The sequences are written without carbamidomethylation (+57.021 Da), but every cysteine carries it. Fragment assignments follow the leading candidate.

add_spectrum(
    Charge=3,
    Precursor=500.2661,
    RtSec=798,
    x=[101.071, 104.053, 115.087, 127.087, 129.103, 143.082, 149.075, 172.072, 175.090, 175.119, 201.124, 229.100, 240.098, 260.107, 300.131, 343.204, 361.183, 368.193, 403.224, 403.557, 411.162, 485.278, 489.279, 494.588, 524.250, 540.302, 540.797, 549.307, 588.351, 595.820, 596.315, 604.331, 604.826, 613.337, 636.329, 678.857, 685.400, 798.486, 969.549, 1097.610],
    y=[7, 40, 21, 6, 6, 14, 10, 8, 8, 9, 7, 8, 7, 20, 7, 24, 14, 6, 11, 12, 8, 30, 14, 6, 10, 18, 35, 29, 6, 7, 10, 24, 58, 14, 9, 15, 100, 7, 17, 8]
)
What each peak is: 175.119 [y1 +R] | 361.183 [y3 +GE] | 489.279 [y4 +K] | 588.351 [y5 +V] | 685.400 [y6 +P] | 343.204 [y6++] | 798.486 [y7 +I] | 969.549 [y9 +GN] | 485.278 [y9++] | 1097.610 [y10 +Q] | 549.307 [y10++] | 613.337 [y11++ +Q] | 678.857 [y12++ +M] | 143.082 [b2 +AA] | 540.302 [y10-H2O++] | 540.797 [y10-NH3++] | 604.331 [y11-H2O++] | 604.826 [y11-NH3++] | 115.087 [a2] | 494.588 [parent-NH3+++] | 172.072 [internal-GN] | 260.107 [internal-MQ] | 300.131 [internal-QGN] | 101.071 [Q immonium] | 104.053 [M immonium]
Peptide: AAMQQGNIPVKGER (99%)
Modified residues: none | Formula: C62H107N21O20S | Mass error: +2.8 ppm | Intensity explained: 81% | Bonds covered: 10 of 13 | Organism: Vibrio cholerae | Neutral mass: 1497.776 Da

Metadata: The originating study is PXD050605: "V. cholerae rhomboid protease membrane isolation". The sample was obtained from Vibrio cholerae O1 biovar El Tor str. N16961. The sample: strain: N16961; material: membrane fraction; fraction: gel band 10. Proteins were subjected to digestion with trypsin. The instrument was Orbitrap Fusion Lumos.